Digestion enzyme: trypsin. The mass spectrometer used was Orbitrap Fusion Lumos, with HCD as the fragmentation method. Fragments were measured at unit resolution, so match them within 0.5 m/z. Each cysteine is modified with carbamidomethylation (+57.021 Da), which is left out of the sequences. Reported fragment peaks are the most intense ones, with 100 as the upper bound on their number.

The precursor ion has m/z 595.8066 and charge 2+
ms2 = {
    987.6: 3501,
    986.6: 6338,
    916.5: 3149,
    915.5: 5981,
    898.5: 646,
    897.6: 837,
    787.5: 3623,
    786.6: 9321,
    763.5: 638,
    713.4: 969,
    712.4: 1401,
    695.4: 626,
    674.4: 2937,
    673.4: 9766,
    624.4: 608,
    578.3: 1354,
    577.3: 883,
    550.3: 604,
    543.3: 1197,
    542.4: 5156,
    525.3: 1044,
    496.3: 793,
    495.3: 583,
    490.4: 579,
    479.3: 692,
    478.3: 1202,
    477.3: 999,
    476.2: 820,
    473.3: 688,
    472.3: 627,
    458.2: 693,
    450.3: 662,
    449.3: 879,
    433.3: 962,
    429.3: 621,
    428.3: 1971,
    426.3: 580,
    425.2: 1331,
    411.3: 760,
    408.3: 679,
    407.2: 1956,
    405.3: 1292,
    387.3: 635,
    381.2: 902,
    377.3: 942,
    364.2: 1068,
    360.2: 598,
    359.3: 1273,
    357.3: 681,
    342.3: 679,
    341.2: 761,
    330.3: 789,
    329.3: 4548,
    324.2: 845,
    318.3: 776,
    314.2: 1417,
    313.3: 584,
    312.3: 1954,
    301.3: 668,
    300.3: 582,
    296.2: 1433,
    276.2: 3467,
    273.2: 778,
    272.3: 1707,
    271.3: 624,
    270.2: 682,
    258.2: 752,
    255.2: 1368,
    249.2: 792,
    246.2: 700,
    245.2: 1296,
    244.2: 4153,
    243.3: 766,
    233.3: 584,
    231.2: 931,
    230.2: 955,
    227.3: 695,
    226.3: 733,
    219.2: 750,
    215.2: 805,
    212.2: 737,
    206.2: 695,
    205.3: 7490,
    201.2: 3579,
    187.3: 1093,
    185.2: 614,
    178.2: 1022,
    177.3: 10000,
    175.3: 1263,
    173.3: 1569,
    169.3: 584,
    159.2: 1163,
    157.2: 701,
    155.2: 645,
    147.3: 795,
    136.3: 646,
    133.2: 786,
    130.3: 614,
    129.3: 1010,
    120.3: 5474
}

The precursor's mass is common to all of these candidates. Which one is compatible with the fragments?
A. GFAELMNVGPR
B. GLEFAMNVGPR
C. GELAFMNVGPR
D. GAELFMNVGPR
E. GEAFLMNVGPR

Answer: A
Number of matched b and y ions: 15 for A, 9 for B, 10 for C, 10 for D and 12 for E.

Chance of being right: 99%
Fragment ions: a2+ = 177.3 | y6+ = 673.4 | y7+ = 786.6 | b2+ = 205.3 | y9+ = 986.6 | y8+ = 915.5 | F immonium = 120.3 | y5+ = 542.4 | y3+ = 329.3 | y7+ M+1 = 787.5 | y9+ M+1 = 987.6 | b3+ = 276.2 | y8+ M+1 = 916.5 | y6+ M+1 = 674.4 | y4+ = 428.3 | y3-NH3+ = 312.3 | y2+ = 272.3 | y2-NH3+ = 255.2 | b4+ = 405.3 | y1+ = 175.3 | y5+ M+1 = 543.3 | b2-H2O+ = 187.3 | a4+ = 377.3 | y8-H2O+ = 897.6 | y4-NH3+ = 411.3 | b3-H2O+ = 258.2 | y1-H2O+ = 157.2 | b7+ = 763.5 | b4-H2O+ = 387.3 | y4+ M+1 = 429.3 | a5+ = 490.4